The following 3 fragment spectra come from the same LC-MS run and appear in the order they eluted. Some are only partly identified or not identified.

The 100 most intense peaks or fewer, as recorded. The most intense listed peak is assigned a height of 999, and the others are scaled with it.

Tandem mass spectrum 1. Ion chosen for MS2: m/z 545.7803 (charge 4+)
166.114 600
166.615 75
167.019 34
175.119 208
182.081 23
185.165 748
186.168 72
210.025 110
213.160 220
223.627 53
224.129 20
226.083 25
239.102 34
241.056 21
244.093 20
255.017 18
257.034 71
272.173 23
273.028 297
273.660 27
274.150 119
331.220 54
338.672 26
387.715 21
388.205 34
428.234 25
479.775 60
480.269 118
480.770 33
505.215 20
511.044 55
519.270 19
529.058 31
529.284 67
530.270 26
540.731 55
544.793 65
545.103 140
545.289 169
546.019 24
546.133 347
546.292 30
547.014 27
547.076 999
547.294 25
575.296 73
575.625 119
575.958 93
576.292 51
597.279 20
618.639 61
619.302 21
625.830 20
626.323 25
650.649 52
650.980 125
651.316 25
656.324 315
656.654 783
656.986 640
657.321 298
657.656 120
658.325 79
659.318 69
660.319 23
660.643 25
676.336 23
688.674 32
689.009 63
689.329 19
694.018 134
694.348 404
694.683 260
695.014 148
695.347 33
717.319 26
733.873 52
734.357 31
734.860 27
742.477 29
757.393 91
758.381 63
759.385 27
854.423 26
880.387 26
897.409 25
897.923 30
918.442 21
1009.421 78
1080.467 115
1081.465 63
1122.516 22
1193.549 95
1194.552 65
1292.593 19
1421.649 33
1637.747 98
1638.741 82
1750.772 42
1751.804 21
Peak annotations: 175.119 -> y1, 331.220 -> y2, 166.114 -> y2^2+, 223.627 -> y3^2+, 274.150 -> y4^2+, 676.336 -> y5, 338.672 -> y5^2+, 388.205 -> y6^2+, 480.269 -> y8^2+, 626.323 -> y10^2+, 734.357 -> y12^2+, 575.625 -> y14^3+, 618.639 -> y15^3+, 656.654 -> y16^3+, 694.348 -> y17^3+, 213.160 -> b2, 1292.593 -> b11, 428.234 -> y3-18, 529.284 -> y4-18, 530.270 -> y4-17, 659.318 -> y5-17, 757.393 -> y6-18, 758.381 -> y6-17, 854.423 -> y14-17^2+, 918.442 -> y15-18^2+, 185.165 -> a2, 226.083 -> NE-18 internal, 244.093 -> NE internal, 166.615 -> y2^2+ isotope, 186.168 -> a2 isotope, 224.129 -> y3^2+ isotope, 480.770 -> y8^2+ isotope, 575.958 -> y14^3+ isotope, 576.292 -> y14^3+ 2nd isotope, 656.986 -> y16^3+ isotope, 657.321 -> y16^3+ 2nd isotope, 657.656 -> y16^3+ 3rd isotope, 660.319 -> y5-17 isotope, 694.683 -> y17^3+ isotope, 695.014 -> y17^3+ 2nd isotope, 695.347 -> y17^3+ 3rd isotope, 734.860 -> y12^2+ isotope, 759.385 -> y6-17 isotope
Top hit: VLNETRSQ[Deamidated]YEALVETN[Deamidated]RR
Estimated confidence: leaning, 75%
Next best: VLN[Deamidated]ETRSQYEALVETN[Deamidated]RR, doubtful, 10%; VLNETRSQYEALVETN[Deamidated]RR selected as M+1, doubtful, 10%

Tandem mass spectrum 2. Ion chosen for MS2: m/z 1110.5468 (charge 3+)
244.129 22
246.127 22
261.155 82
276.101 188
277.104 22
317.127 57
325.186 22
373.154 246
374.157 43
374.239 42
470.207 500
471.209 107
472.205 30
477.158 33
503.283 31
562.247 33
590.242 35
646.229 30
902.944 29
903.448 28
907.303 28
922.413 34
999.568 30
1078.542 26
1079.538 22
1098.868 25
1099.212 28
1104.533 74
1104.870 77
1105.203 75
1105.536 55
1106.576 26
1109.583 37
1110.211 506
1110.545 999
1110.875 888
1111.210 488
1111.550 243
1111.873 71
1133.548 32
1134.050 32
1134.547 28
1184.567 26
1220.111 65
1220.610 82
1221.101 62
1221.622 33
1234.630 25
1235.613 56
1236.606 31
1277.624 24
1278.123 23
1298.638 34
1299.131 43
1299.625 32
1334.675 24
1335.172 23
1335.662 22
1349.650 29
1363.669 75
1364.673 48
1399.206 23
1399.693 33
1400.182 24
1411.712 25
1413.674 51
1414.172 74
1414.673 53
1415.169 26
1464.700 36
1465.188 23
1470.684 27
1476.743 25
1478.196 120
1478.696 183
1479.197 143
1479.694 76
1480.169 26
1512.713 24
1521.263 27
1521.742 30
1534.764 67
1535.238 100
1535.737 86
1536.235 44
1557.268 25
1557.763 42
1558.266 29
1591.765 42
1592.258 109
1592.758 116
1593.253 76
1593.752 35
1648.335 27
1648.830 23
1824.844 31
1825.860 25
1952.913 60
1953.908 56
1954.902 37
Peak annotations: 261.155 -> y2, 374.239 -> y3, 503.283 -> y4, 1557.268 -> y25^2+, 902.944 -> b15^2+, 1133.548 -> b18^2+, 1298.638 -> b21^2+, 1413.674 -> b23^2+, 1478.196 -> b24^2+, 1534.764 -> b25^2+, 1591.765 -> b26^2+, 244.129 -> y2-17, 1104.533 -> precursor-17^3+, 1110.211 -> precursor^3+, 903.448 -> b15^2+ isotope, 1104.870 -> precursor-17^3+ isotope, 1105.203 -> precursor-17^3+ 2nd isotope, 1105.536 -> precursor-17^3+ 3rd isotope, 1110.545 -> precursor^3+ isotope, 1110.875 -> precursor^3+ 2nd isotope, 1111.210 -> precursor^3+ 3rd isotope, 1134.050 -> b18^2+ isotope, 1134.547 -> b18^2+ 2nd isotope, 1299.131 -> b21^2+ isotope, 1299.625 -> b21^2+ 2nd isotope, 1414.172 -> b23^2+ isotope, 1414.673 -> b23^2+ 2nd isotope, 1415.169 -> b23^2+ 3rd isotope, 1478.696 -> b24^2+ isotope, 1479.197 -> b24^2+ 2nd isotope, 1479.694 -> b24^2+ 3rd isotope, 1557.763 -> y25^2+ isotope, 1558.266 -> y25^2+ 2nd isotope, 1592.258 -> b26^2+ isotope, 1592.758 -> b26^2+ 2nd isotope, 1593.253 -> b26^2+ 3rd isotope
Top hit: SQYEALVETNRREVEQWFTTQTEELNK selected as M+1
Estimated confidence: confident, 99%

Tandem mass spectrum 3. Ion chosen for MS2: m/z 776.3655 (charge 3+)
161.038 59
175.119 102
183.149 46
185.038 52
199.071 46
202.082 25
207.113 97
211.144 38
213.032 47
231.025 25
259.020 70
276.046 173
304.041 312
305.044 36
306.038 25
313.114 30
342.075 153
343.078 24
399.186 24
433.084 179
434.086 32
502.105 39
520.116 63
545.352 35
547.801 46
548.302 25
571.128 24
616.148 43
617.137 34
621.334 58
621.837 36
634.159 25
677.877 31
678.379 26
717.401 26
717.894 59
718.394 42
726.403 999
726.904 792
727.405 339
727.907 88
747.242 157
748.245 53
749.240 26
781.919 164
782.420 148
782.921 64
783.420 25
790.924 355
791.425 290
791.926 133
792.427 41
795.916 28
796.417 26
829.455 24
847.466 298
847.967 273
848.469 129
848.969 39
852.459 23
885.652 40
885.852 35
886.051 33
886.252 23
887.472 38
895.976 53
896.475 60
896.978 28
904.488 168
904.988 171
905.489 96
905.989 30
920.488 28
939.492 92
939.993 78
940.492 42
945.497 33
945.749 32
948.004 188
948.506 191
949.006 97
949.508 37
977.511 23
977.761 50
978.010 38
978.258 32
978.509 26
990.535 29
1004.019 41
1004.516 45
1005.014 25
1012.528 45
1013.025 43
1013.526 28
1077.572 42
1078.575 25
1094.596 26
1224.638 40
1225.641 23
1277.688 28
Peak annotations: nothing assigned
Top hit: unknown

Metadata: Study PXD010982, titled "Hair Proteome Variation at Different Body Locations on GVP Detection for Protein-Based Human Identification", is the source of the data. Sample: Homo sapiens. The study examines how the hair proteome varies between body locations (head, arm, pubic) and whether this affects detection of genetically variant peptides used for protein-based human identification. Single one-inch hairs from three individuals, four replicate hairs per body location, were analysed by bottom-up proteomics, including one replicate set prepared by protein/DNA co-extraction. Single hairs solubilised by ultrasonication in DTT/ammonium bicarbonate/sodium dodecanoate, alkylated, detergent removed by ethyl acetate extraction, spin-filter concentrated, trypsin digested; nano-LC C18 107-min gradient, Q Exactive Plus, positive mode, data-dependent top-10 HCD. Recorded for this sample: material: hair. Proteolysis: trypsin. Fragmentation was carried out by HCD.